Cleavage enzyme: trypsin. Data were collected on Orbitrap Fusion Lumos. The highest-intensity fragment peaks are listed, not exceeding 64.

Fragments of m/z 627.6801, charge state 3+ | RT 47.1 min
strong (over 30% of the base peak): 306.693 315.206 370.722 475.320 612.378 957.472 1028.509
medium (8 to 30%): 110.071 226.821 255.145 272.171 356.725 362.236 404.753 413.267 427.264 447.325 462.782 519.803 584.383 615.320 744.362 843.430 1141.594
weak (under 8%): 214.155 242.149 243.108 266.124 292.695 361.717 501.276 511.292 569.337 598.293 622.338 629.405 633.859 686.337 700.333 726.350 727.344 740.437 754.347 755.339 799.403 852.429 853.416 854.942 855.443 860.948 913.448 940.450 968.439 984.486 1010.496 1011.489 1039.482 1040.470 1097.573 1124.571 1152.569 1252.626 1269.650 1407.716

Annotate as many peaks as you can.
ion	m/z
imm(H)	110.071
QL-CO internal	214.155
QL internal	242.149
NQ internal	243.108
y2-NH3	255.145
HQ internal	266.124
y2	272.171
b3++	306.693
b4-H2O++	361.717
b1	362.236
b4++	370.722
b5++	427.264
a2	447.325
b6++	462.782
b2	475.320
y4	501.276
b7-NH3++	511.292
b7++	519.803
b8++	569.337
a3	584.383
y5-NH3	598.293
b3	612.378
y5	615.320
b9++	633.859
y6-H2O	726.350
b4	740.437
y6	744.362
y7	843.430
y8-NH3	940.450
y8	957.472
y9-H2O	1010.496
y9-NH3	1011.489
y9	1028.509
y10-NH3	1124.571
y10	1141.594
y11-NH3	1252.626
y11	1269.650

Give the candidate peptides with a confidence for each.
* [+304.2071]-GIHQLANVENQTPR, 0.99

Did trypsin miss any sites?
The peptide contains none.

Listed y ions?
y2, y4, y5, y6, y7, y8, y9, y10 and y11.